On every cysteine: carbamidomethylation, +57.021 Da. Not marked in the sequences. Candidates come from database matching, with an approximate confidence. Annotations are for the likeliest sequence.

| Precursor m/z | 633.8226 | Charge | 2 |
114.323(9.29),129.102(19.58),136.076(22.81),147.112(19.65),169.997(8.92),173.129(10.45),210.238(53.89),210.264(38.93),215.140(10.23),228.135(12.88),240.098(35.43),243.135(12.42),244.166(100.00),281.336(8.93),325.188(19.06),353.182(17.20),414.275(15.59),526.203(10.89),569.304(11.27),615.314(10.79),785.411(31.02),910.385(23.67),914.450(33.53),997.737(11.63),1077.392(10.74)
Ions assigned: 147.11 -> y1 +K, 244.17 -> y2 +P, 414.28 -> y4 +GL, 785.41 -> y7 +DQQ, 914.45 -> y8 +E, 240.10 -> b2 +(-17.03)-QQ, 353.18 -> b3 +I, 910.39 -> b8, 129.10 -> y1-H2O, 569.30 -> y10-H2O++, 325.19 -> a3, 215.14 -> internal-IE-CO, 243.14 -> internal-IE
Sequence: (-17.03)-QQIEDQQGLPK
Conf.: high
Chemical formula: C54H87N15O20
Theoretical neutral mass: 1265.6252 Da
Precursor neutral mass: 1265.631 Da

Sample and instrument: Species sampled: Homo sapiens. The enzyme used for digestion was trypsin. Which instrument and fragmentation? LTQ Orbitrap and HCD.